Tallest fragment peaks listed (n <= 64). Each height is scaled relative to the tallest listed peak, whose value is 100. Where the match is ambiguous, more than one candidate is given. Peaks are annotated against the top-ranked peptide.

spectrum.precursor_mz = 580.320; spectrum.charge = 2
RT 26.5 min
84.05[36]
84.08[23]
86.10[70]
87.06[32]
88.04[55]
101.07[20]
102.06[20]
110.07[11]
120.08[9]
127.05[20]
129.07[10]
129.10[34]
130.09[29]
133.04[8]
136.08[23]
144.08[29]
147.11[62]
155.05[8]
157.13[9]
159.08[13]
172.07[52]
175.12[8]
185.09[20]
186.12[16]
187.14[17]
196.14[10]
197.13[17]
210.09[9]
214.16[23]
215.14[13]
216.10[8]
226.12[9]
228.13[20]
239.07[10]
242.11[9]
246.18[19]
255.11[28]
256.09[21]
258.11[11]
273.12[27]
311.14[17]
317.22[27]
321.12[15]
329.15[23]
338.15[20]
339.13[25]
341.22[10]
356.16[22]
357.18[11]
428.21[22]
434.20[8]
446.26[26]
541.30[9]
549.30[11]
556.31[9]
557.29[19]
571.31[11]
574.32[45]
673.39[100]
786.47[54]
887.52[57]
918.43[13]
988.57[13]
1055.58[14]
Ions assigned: 147.11 y1 +K, 246.18 y2 +V, 317.22 y3 +A, 446.26 y4 +E, 574.32 y5 +Q, 673.39 y6 +V, 786.47 y7 +L, 887.52 y8 +T, 988.57 y9 +T, 172.07 b2 +NG, 273.12 b3 +T, 129.10 y1-H2O, 130.09 y1-NH3, 556.31 y5-H2O, 557.29 y5-NH3, 155.05 b2-NH3, 255.11 b3-H2O, 256.09 b3-NH3, 356.16 b4-H2O, 87.06 a1, 144.08 a2, 571.31 prec-H2O++, 159.08 internal-GT, 187.14 internal-TL-CO, 197.13 internal-TL-H2O, 215.14 internal-TL, 228.13 internal-VQ, 258.11 internal-QE, 311.14 internal-QEA-H2O, 329.15 internal-QEA, 341.22 internal-LVQ, 84.05 E-H2O immonium, 84.08 K-NH3 immonium, 86.10 L/I immonium, 101.07 Q immonium, 102.06 E immonium
Plausible peptides:
- NGTTLVQEAVK	99%
Molecular formula: C49H86N14O18
Intensity explained: 71%
Cleavages seen: 9 of 10
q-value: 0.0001
Neutral mass: 1158.625 Da

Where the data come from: Enzymatic digestion was performed using trypsin. Fragmentation technique: HCD.